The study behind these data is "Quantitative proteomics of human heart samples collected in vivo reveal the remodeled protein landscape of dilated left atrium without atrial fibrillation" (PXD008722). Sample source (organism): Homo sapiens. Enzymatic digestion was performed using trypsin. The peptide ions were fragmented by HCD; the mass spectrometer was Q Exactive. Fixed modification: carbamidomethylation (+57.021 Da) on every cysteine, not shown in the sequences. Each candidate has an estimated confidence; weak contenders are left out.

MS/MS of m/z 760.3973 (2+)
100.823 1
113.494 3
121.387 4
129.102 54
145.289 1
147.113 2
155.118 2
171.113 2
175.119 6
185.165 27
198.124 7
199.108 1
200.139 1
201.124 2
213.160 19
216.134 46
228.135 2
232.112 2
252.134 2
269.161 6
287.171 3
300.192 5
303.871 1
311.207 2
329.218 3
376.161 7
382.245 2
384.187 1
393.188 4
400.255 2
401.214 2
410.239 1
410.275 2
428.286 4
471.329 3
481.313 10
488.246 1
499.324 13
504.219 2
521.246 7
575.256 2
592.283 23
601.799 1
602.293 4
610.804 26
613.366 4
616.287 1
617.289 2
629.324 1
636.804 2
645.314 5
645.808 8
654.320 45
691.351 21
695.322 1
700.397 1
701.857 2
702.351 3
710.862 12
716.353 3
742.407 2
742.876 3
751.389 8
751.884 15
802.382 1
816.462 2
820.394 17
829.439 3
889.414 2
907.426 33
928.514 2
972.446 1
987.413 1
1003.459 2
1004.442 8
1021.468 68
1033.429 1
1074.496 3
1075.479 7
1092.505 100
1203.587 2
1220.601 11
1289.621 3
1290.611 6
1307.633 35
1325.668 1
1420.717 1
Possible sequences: {"VLSKANSEVAQW[Dioxidation]R": 0.90}
Elemental formula: C65H106N20O22
Mass error: +0.7 ppm
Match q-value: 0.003
Order not fixed by the main ion series: none
Fragment matches: 1092.505 (y9), 1021.468 (y8), 216.134 (int(SK)), 654.320 (y11^2), 1307.633 (y11), 907.426 (y7), 185.165 (a2), 610.804 (y10^2), 592.283 (y4), 691.351 (y5), 213.160 (b2), 820.394 (y6), 751.884 (precursor-NH3^2), 499.324 (b5), 710.862 (y12^2), 1220.601 (y10), 481.313 (b5-H2O), 751.389 (precursor-H2O^2), 645.808 (y11-NH3^2), 1004.442 (y8-NH3), 521.246 (y3), 198.124 (int(SK-H2O)), 376.161 (y2-NH3), 1075.479 (y9-NH3), 175.119 (y1), 1290.611 (y11-NH3), 269.161 (int(SKA-H2O)), 645.314 (y11-H2O^2), 300.192 (b3), 613.366 (b6), 393.188 (y2), 428.286 (b4), 602.293 (y10-NH3^2), 287.171 (int(SKA)), 329.218 (int(LSK)), 702.351 (y12-NH3^2), 1074.496 (y9-H2O), 829.439 (b8), 1289.621 (y11-H2O), 471.329 (a5), 575.256 (y4-NH3), 401.214 (int(SKAN)), 400.255 (int(LSKA)), 701.857 (y12-H2O^2), 410.275 (b4-H2O), 889.414 (y7-H2O), 201.124 (int(LS)), 1003.459 (y8-H2O), 504.219 (y3-NH3), 928.514 (b9), 171.113 (int(VA)), 311.207 (int(LSK-H2O)), 601.799 (y10-H2O^2), 1420.717 (y12), 802.382 (y6-H2O), 700.397 (b7), 200.139 (int(KA))